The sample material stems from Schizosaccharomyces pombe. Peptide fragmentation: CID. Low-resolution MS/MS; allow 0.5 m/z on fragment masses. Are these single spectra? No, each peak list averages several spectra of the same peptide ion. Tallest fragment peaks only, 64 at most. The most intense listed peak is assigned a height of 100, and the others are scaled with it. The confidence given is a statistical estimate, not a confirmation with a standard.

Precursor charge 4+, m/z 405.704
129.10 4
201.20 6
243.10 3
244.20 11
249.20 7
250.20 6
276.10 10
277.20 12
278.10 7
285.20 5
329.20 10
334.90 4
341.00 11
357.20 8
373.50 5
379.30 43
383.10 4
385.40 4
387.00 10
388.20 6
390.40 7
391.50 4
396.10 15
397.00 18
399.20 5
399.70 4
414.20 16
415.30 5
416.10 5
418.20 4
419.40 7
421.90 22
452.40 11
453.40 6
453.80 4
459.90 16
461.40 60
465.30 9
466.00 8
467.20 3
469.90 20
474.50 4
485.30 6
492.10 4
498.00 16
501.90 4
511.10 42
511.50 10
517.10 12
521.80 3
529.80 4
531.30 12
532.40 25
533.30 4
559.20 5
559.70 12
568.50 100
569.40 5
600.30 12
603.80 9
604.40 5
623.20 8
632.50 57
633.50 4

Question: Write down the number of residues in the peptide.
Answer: The peptide has 15 residues.

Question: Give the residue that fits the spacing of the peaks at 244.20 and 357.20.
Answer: Between the peaks lies a gap of 113.00, matching leucine or isoleucine (L/I), for which the residue mass is 113.08.

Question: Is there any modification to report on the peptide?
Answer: Yes. To report: carbamidomethylation on C9.

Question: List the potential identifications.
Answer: AGDIGADVC[Carbamidomethyl]HLNLHK, secure

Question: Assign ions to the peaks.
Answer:
b3: 244.20
a4: 329.20
b4: 357.20
y3-H2O or y9(3+): 379.30
b5: 414.20
b5+i: 415.30
y12(3+): 459.90
y7(2+): 461.40
b6: 485.30
y8(2+) or y4: 511.10
y14(3+): 517.10
y9(2+): 568.50
b7: 600.30
y11(2+): 632.50

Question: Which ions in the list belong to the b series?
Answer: b3, b4, b5, b6 and b7.

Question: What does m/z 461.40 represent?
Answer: It is y7(2+) at m/z 461.40: the last 7 residues (CHLNLHK), charge 2+.

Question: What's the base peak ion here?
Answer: m/z 568.50 corresponds to y9(2+), i.e. the last 9 residues (DVCHLNLHK), charge 2+.